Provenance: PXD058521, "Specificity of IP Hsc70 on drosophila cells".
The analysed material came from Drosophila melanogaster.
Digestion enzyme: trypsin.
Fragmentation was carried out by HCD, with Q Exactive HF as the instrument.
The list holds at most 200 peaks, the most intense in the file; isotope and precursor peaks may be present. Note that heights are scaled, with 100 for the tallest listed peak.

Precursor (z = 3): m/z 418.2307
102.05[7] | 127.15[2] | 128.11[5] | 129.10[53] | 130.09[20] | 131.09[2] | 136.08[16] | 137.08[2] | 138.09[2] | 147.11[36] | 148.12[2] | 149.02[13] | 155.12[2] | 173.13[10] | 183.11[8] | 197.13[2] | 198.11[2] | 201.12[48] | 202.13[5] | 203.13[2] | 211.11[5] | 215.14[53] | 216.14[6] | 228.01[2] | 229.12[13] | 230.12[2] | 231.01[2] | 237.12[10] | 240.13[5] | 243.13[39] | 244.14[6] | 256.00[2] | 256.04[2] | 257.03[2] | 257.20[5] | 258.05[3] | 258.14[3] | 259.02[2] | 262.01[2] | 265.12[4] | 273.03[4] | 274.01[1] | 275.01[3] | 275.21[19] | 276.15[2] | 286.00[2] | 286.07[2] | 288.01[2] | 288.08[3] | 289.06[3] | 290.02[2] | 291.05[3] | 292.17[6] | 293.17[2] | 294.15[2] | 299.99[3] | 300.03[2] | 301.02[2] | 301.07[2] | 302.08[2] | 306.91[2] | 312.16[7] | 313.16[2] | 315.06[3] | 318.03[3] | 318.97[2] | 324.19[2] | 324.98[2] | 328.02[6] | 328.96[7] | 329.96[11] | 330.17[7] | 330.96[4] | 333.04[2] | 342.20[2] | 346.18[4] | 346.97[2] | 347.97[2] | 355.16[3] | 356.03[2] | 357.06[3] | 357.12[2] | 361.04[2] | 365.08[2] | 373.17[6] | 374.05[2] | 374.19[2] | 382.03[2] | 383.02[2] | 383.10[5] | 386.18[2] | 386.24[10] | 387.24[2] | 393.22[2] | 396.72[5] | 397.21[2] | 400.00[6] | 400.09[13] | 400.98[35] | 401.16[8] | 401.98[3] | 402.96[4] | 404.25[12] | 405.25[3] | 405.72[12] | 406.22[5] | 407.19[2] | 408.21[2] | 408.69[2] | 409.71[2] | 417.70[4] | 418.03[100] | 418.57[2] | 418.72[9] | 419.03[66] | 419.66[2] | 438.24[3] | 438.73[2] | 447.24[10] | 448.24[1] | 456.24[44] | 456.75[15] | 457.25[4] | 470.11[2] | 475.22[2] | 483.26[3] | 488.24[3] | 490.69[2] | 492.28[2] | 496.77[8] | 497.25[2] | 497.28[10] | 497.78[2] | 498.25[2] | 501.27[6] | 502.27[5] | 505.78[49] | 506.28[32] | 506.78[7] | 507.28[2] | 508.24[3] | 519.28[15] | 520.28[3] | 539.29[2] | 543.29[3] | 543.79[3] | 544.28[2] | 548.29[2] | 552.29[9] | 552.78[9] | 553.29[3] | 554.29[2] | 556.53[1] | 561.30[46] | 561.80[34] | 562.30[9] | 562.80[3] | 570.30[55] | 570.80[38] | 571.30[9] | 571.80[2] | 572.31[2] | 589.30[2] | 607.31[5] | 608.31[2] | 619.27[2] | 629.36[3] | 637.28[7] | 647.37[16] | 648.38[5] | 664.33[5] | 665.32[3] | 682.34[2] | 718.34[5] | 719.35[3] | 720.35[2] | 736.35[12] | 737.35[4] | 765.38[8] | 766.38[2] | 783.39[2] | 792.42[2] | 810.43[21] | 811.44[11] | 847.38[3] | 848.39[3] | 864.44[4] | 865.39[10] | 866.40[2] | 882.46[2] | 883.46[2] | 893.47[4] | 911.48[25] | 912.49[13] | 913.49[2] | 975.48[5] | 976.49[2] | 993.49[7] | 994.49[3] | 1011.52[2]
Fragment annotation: [(102.05, "immonium E"), (129.10, "y1-H2O"), (130.09, "y1-NH3"), (131.09, "y1-NH3+i"), (136.08, "immonium Y"), (137.08, "immonium Y+i"), (147.11, "y1"), (148.12, "y1+i"), (173.13, "internal VT-CO"), (183.11, "internal VT-H2O"), (201.12, "internal VT"), (202.13, "internal VT+i"), (203.13, "internal VT+2i"), (211.11, "internal EV-H2O"), (215.14, "a2"), (216.14, "a2+i"), (229.12, "internal EV"), (230.12, "internal EV+i"), (237.12, "internal TY-CO"), (240.13, "internal EK-H2O"), (243.13, "b2"), (244.14, "b2+i"), (257.20, "y2-H2O"), (258.14, "internal EK"), (265.12, "internal TY"), (275.21, "y2"), (292.17, "internal YK"), (293.17, "internal YK+i"), (312.16, "internal EVT-H2O"), (313.16, "internal EVT-H2O+i"), (324.19, "y5^2"), (330.17, "internal EVT"), (342.20, "b3"), (355.16, "internal KDE-H2O"), (373.17, "internal KDE"), (386.24, "y3-H2O"), (387.24, "y3-H2O+i"), (396.72, "y6-H2O^2"), (397.21, "y6-NH3^2"), (404.25, "y3"), (405.25, "y3+i"), (405.72, "y6^2"), (406.22, "y6^2+i"), (407.19, "internal YKD"), (447.24, "y7-H2O^2"), (456.24, "y7^2"), (456.75, "y7^2+i"), (457.25, "y7^2+2i"), (492.28, "internal VTYK"), (496.77, "y8-H2O^2"), (501.27, "y4-H2O"), (505.78, "y8^2"), (506.28, "y8^2+i"), (506.78, "y8^2+2i"), (507.28, "y8^2+3i"), (508.24, "internal TYKD"), (519.28, "y4"), (520.28, "y4+i"), (561.30, "y9-H2O^2"), (561.80, "y9-H2O^2+i"), (562.30, "y9-H2O^2+2i"), (562.80, "y9-H2O^2+3i"), (570.30, "y9^2"), (570.80, "y9^2+i"), (571.30, "y9^2+2i"), (571.80, "y9^2+3i"), (629.36, "y5-H2O"), (647.37, "y5"), (648.38, "y5+i"), (792.42, "y6-H2O"), (810.43, "y6"), (811.44, "y6+i"), (893.47, "y7-H2O"), (911.48, "y7"), (912.49, "y7+i"), (913.49, "y7+2i")]
Call: IEVTYKDEKK (prob. 99%)
Matched intensity: 62%
Cleavages seen: 9 of 9
Taxon: Drosophila melanogaster
Measured neutral mass: 1251.670 Da